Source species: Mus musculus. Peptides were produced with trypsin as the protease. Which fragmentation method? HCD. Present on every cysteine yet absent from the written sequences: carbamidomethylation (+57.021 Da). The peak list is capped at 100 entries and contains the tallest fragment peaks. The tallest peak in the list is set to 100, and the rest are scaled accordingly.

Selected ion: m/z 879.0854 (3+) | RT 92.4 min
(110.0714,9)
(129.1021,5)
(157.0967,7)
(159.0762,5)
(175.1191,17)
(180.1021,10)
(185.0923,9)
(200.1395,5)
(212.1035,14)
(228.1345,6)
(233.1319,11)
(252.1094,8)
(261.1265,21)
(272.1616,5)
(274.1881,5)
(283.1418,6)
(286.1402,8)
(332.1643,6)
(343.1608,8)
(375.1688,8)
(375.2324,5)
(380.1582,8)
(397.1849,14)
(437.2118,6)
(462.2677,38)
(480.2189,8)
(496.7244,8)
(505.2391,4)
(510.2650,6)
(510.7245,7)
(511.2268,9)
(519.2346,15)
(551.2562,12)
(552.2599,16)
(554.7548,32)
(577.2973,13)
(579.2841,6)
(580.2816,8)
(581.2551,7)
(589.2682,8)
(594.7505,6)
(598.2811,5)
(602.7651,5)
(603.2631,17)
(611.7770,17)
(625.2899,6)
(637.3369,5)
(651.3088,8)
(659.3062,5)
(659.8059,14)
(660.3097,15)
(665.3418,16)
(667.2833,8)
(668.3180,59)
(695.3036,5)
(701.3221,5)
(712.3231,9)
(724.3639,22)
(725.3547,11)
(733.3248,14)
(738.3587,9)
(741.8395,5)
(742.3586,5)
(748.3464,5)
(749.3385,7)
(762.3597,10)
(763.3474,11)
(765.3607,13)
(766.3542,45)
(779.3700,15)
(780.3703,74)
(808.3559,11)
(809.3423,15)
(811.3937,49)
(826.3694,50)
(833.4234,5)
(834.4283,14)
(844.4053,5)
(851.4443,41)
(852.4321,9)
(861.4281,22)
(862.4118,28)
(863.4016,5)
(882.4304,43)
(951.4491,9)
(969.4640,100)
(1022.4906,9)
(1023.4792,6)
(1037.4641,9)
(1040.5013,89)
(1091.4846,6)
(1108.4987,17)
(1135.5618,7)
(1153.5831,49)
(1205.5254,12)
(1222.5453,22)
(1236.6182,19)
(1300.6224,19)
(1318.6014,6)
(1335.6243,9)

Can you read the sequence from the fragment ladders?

Precursor: m/z 879.0854; charge: 3+; neutral mass: 2634.234 Da.

The y ladder begins at 19.018 (water plus a proton) and is read from the C-terminus:
y1 175.1191: +156.1013 = R
y2 274.1881: +99.0690 = V
y3 375.2324: +101.0443 = T
y4 462.2677: +87.0353 = S
y5 577.2973: +115.0296 = D
y6 724.3639: +147.0666 = F
y7 811.3937: +87.0298 = S
y8 882.4304: +71.0367 = A
y9 969.4640: +87.0336 = S
y10 1040.5013: +71.0373 = A
y11 1153.5831: +113.0818 = L/I
y12 1300.6224: +147.0393 = M(+15.99)
From the end of the y ladder to the whole peptide (MH+): 1334.62 = an unread stretch

b ladder, read from the N-terminal end, beginning with a proton (1.007):
b2 185.0923: +184.0850 = a gap that may be P + S (this step gives no order)
b3 286.1402: +101.0479 = T
b4 343.1608: +57.0206 = G
b 598.2811: +255.1203 = an unread stretch
b 712.3231: +114.0420 = N
b 826.3694: +114.0463 = N
b 1037.4641: +211.0947 = a gap that may be N + P (this step gives no order)
b 1108.4987: +71.0346 = A
b 1222.5453: +114.0466 = N
b 1335.6243: +113.0790 = L/I

These steps get as far as {184.0850}TG{255.1203}NN{211.0947}ANLM[+15.9949]LASASFDSTVR, leaving the gaps open. Each L may be isoleucine.

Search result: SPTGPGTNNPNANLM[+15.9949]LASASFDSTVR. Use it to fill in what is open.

Gap 184.0850 -> SP (184.085)
Gap 255.1203 -> PGT (255.122)
Gap 211.0947 -> PN (211.096)
The peptide's calculated mass is 2634.234 Da.

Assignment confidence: very strong
Fragment annotation: 175.12 y1, 274.19 y2, 375.23 y3, 462.27 y4, 577.30 y5, 724.36 y6, 811.39 y7, 882.43 y8, 969.46 y9, 1040.50 y10, 1153.58 y11, 1300.62 y12, 185.09 b2, 286.14 b3, 343.16 b4, 598.28 b7, 712.32 b8, 826.37 b9, 1037.46 b11, 1108.50 b12, 1222.55 b13, 1335.62 b14, 951.45 y9-18, 1022.49 y10-18, 1023.48 y10-17, 1236.62 y12-64, 695.30 b8-17, 808.36 b9-18, 809.34 b9-17, 1091.48 b12-17, 1205.53 b13-17, 1318.60 b14-17, 157.10 a2, 159.08 internal-TG, 200.14 internal-NL-28, 212.10 internal-NP, 228.13 internal-NL, 233.13 internal-LM[+15.9949]-28, 261.13 internal-LM[+15.9949], 272.16 internal-LAS, 283.14 internal-PNA, 332.16 internal-M[+15.9949]LA, 375.17 internal-NLM[+15.9949], 397.18 internal-NPNA, 510.27 internal-PNANL